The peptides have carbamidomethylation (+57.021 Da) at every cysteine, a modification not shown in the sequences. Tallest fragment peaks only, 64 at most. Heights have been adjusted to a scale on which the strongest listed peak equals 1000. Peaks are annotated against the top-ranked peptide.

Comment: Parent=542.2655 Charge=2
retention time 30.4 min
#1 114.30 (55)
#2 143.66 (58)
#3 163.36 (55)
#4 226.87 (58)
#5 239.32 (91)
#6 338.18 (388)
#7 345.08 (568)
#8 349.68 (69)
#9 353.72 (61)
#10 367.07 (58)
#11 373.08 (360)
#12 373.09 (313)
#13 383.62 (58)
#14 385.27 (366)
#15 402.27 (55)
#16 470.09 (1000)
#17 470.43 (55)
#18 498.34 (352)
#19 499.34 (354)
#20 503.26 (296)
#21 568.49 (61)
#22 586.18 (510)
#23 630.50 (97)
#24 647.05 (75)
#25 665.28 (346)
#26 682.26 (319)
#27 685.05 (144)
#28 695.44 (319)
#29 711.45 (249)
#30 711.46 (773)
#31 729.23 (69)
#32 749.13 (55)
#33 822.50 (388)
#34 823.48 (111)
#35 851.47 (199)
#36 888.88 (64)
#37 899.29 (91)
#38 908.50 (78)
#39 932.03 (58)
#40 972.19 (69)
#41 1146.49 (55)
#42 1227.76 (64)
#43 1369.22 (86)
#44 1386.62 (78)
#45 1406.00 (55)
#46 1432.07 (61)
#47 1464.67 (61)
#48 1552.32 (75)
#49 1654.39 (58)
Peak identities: 498.34 [y4] | 711.45 [y6 +NV] | 373.08 [b2 +Y[Phospho]E] | 586.18 [b4 +NV] | 470.09 [b3-NH3] | 682.26 [b5-NH3] | 345.08 [a2]
Proposed peptide: Y[Phospho]ENVIIPR (medium, 75%); else another sequence or form (very low, 25%)
Neutral mass: 1082.516 Da

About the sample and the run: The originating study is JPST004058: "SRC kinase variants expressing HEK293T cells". Origin (species): Homo sapiens. Recorded for this sample: strain: HEK293T; material: cell lysate; extract: TiO2 phosphopeptide enrichment. Protein digestion was performed with trypsin.